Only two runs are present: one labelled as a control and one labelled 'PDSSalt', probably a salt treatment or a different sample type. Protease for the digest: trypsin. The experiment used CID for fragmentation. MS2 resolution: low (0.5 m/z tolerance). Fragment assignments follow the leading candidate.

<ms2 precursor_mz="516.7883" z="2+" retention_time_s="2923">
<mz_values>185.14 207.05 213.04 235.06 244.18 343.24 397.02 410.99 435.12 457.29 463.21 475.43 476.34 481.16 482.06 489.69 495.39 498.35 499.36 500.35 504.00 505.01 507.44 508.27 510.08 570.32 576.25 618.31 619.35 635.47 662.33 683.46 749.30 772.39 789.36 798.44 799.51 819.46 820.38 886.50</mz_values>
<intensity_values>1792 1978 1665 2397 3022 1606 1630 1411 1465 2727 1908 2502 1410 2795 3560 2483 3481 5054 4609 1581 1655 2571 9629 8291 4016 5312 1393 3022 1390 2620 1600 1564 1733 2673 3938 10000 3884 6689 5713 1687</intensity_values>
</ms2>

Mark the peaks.
y2 (244.18) | y3 (343.24) | y4 (457.29) | y5 (570.32) | y6 (683.46) | y7 (798.44) | b2 (235.06) | b4 (463.21) | b5 (576.25) | b7 (789.36) | b8 (886.50) | b7-NH3 (772.39) | a2 (207.05) | a6 (662.33) | prec-H2O++ (507.44) | y7 isotope (799.51)

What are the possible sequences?
YADLLNVPK
Match confidence: high, 99%

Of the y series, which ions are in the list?
y2, y3, y4, y5, y6 and y7.

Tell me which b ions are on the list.
b2, b4, b5, b7 and b8.